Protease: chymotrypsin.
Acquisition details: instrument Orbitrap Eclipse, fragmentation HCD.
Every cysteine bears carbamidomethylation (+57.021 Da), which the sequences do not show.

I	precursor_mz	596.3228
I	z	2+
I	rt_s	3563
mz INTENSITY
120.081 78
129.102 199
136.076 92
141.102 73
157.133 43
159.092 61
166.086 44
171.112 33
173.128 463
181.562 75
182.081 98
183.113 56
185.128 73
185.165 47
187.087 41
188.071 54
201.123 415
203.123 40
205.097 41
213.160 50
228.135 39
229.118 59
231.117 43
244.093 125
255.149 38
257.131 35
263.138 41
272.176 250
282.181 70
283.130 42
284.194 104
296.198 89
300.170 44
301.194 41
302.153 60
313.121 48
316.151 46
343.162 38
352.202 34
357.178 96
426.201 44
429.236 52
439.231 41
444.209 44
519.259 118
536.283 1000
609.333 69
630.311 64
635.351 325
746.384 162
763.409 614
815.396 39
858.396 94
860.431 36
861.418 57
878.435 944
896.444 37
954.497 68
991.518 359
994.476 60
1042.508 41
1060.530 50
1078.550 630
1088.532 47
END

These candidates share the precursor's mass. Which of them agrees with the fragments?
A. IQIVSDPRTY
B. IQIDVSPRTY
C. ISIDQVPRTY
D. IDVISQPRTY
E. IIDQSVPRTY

C
Compare the matched b and y ions: 5 for A, 5 for B, 11 for C, 6 for D and 6 for E.

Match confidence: very high
Fragment assignments: 182.081 [y1] | 283.130 [y2] | 439.231 [y3] | 536.283 [y4] | 635.351 [y5] | 763.409 [y6] | 878.435 [y7] | 991.518 [y8] | 1078.550 [y9] | 201.123 [b2] | 429.236 [b4] | 519.259 [y4-17] | 746.384 [y6-17] | 860.431 [y7-18] | 861.418 [y7-17] | 183.113 [b2-18] | 296.198 [b3-18] | 173.128 [a2] | 228.135 [QV internal] | 229.118 [ID internal] | 244.093 [DQ internal] | 316.151 [SID internal] | 343.162 [DQV internal] | 357.178 [IDQ internal] | 444.209 [SIDQ internal] | 136.076 [Imm-Y]